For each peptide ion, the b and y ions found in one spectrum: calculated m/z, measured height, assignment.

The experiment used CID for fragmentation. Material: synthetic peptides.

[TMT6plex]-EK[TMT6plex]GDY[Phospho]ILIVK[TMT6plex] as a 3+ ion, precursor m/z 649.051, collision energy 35
359.213 12 b1
376.276 21 y1
387.250 4 b3 2+
444.763 52 b4 2+
475.344 41 y2
566.278 23 b5 2+
588.428 34 y3
622.820 100 b6 2+
679.362 47 b7 2+
701.512 22 y4
735.904 47 b8 2+
785.438 13 b9 2+
793.970 10 y9 2+
814.596 5 y5
888.519 1 b4
1057.626 12 y6
1229.674 3 y8

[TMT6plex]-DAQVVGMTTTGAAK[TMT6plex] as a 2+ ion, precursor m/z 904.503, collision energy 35
345.197 17 b1
376.276 17 y1
416.234 14 b2
447.313 14 y2
518.350 6 y3
544.293 62 b3
575.371 20 y4
632.860 2 y11 2+
643.361 70 b4
676.419 19 y5
742.430 65 b5
777.467 21 y6
799.451 32 b6
878.514 37 y7
930.492 20 b7
1009.555 17 y8
1031.539 13 b8
1066.576 100 y9
1132.587 5 b9
1165.645 65 y10
1233.635 4 b10
1264.713 21 y11
1290.656 4 b11
1361.693 11 b12
1392.772 9 y12
1432.730 10 b13
1463.809 12 y13

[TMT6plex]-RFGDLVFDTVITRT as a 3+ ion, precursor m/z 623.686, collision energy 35
295.187 1 y5 2+
353.198 45 b4 2+
377.214 2 y3
409.740 6 b5 2+
459.274 12 b6 2+
490.298 10 y4
533.340 9 b2
589.367 7 y5
590.361 100 b3
640.845 8 b9 2+
668.859 2 y12 2+
690.414 34 y6
705.388 3 b4
746.922 5 b11 2+
797.446 2 b12 2+
805.441 9 y7
818.472 3 b5
917.541 5 b6
952.510 9 y8
1051.578 2 y9
1164.662 9 y10

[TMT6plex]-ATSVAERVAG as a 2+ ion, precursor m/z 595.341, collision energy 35
246.145 1 y3
301.207 17 b1
301.666 2 y6 2+
394.717 4 y8 2+
402.255 49 b2
445.241 2 y9 2+
472.772 100 b7 2+
489.287 16 b3
522.306 22 b8 2+
531.289 5 y5
557.825 50 b9 2+
588.355 24 b4
602.326 8 y6
659.393 44 b5
701.394 9 y7
788.426 66 y8
889.474 40 y9

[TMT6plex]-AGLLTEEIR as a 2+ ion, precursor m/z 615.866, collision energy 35
175.119 2 y1
273.648 3 y4 2+
288.203 59 y2
301.207 5 b1
358.229 6 b2
417.246 12 y3
471.313 15 b3
546.288 2 y4
584.397 20 b4
647.336 5 y5
685.445 13 b5
760.420 10 y6
814.487 36 b6
873.504 3 y7
930.525 17 y8
943.530 100 b7
1056.614 13 b8